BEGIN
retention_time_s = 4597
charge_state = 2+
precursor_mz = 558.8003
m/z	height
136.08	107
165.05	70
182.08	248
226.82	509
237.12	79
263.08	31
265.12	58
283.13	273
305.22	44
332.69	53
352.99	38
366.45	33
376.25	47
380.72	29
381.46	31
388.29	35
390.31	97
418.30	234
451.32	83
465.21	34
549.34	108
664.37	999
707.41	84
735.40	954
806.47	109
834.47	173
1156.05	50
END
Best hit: (+304.21)-LMDAVTY [confident, 99%]
Molecular formula: C44[13C]7H82N8[15N]2O15S; Monoisotopic mass: 1115.5857 Da; Intensity explained: 76%; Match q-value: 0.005; Source protein: Elongation factor G 2 (fusA2, Q6MP77); Measured neutral mass: 1115.586 Da; Order not shown by the fragments: none
Assignments: 182.08 (y1) | 283.13 (y2) | 418.30 (b1) | 549.34 (b2) | 664.37 (b3) | 735.40 (b4) | 834.47 (b5) | 265.12 (y2-H2O) | 390.31 (a1) | 707.41 (a4) | 806.47 (a5) | 136.08 (imm(Y)) | 305.22 (tag ion)

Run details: Protease used: trypsin. What were the spectra measured on? Orbitrap Fusion Lumos.